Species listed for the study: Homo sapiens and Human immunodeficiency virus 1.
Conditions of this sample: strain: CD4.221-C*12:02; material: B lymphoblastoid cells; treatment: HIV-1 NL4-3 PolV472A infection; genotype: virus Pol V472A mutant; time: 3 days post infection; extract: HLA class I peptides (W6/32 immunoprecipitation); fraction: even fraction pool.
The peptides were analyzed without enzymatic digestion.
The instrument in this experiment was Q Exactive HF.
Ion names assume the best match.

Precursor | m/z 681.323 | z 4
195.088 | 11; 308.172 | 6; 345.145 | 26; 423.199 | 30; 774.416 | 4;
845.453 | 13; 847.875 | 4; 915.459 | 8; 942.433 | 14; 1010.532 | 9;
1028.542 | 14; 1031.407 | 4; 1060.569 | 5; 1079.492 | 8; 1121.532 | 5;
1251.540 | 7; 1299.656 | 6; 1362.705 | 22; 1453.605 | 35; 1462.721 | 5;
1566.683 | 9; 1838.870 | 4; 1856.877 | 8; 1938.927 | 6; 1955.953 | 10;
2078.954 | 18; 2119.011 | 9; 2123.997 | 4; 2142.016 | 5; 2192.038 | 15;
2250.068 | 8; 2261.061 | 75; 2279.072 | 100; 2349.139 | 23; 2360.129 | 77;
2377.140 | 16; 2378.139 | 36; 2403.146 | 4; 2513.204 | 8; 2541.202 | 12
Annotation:
y2 +YY 345.15
y7 915.46
y8 +L 1028.54
b2 +HG 195.09
b3 +I 308.17
b4 +D 423.20
b9 942.43
b10 +H 1079.49
b12 +GD 1251.54
b14 +SD 1453.61
b15 +L 1566.68
b16²⁺ +Q 847.88
b19 +LDR 2078.95
b20 +I 2192.04
b21 +S 2279.07
b22 +V 2378.14
b23 +Y 2541.20
y8-H2O 1010.53
b21-H2O 2261.06
b22-H2O 2360.13
a23 2513.20
Candidate: HGIDPTGTYHGDSDLQLDRISVYY (0.99)
Modified residues: none | Calculated monoisotopic mass: 2721.2671 Da | Intensity explained: 76% | Backbone bonds with an ion: 15 of 23 | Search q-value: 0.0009 | Organism: Homo sapiens